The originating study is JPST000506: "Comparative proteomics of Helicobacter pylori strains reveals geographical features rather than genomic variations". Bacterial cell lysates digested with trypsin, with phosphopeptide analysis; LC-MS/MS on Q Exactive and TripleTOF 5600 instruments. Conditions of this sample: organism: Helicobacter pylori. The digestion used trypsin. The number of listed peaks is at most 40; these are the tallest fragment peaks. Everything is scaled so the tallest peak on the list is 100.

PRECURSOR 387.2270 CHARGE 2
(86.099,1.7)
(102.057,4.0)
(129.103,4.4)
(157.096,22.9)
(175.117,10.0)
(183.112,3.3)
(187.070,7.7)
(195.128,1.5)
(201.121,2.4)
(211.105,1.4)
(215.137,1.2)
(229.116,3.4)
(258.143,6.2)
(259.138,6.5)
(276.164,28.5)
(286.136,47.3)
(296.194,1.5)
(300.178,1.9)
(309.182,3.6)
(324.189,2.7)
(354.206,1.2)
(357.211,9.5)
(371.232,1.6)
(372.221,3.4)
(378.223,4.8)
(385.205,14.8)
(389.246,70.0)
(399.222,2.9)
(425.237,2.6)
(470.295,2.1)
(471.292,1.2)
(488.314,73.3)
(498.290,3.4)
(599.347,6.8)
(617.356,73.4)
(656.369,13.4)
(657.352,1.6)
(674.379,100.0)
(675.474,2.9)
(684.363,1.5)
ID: VGEVITR (almost certain, 99%)
Mods: none
Theoretical neutral mass: 772.4443 Da
Precursor error: -6.3 ppm
Explained intensity: 96%
Bond coverage: 6 of 6
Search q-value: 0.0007
From protein: Urease subunit beta (ureB, P69996)
Residues: 369-375
Precursor neutral mass: 772.439 Da
Order taken from the database: none
Fragment ions:
- 175.117: y1
- 276.164: y2
- 389.246: y3
- 488.314: y4
- 617.356: y5
- 309.182: y5^2
- 674.379: y6
- 157.096: b2
- 286.136: b3
- 385.205: b4
- 498.290: b5
- 259.138: y2-NH3
- 371.232: y3-H2O
- 372.221: y3-NH3
- 471.292: y4-NH3
- 599.347: y5-H2O
- 300.178: y5-H2O^2
- 656.369: y6-H2O
- 657.352: y6-NH3
- 129.103: a2
- 258.143: a3
- 357.211: a4
- 470.295: a5
- 378.223: precursor-H2O^2
- 187.070: internal GE
- 201.121: internal EV-CO
- 211.105: internal EV-H2O
- 215.137: internal IT
- 229.116: internal EV
- 399.222: internal GEVI